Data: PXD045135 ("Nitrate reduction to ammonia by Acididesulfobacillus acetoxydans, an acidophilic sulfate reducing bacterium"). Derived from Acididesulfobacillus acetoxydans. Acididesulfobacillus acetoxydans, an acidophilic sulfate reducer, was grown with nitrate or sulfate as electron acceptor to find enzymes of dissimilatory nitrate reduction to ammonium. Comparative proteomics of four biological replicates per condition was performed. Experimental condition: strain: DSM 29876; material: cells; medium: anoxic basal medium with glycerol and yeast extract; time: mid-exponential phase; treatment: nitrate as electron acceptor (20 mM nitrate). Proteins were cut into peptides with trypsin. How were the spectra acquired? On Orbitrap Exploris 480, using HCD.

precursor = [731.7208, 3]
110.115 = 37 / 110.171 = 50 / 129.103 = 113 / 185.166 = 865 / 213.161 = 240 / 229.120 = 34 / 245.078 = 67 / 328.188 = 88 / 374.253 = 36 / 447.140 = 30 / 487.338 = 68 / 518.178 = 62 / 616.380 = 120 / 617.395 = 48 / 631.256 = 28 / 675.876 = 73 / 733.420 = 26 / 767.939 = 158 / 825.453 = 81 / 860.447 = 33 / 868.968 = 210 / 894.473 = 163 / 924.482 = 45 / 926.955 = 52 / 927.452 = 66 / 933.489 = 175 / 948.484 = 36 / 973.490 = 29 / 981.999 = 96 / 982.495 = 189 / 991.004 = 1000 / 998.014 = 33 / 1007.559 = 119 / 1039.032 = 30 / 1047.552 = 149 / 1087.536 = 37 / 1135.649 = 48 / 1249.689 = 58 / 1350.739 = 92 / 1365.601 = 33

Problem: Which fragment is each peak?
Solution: 374.253: y3, 487.338: y4, 616.380: y5, 894.473: y7, 1007.559: y8, 1135.649: y9, 1249.689: y10, 1350.739: y11, 675.876: y11++, 767.939: y13++, 825.453: y14++, 868.968: y15++, 933.489: y16++, 991.004: y17++, 1047.552: y18++, 213.161: b2, 328.188: b3, 129.103: y1-H2O, 860.447: y15-NH3++, 924.482: y16-H2O++, 981.999: y17-H2O++, 982.495: y17-NH3++, 1039.032: y18-NH3++, 185.166: a2, 229.120: internal ID, 245.078: internal DE, 447.140: internal DESD

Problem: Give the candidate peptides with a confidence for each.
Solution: VIDESDALTNKLYDEIRAK
How sure: very strong, 99%
Other candidates: none found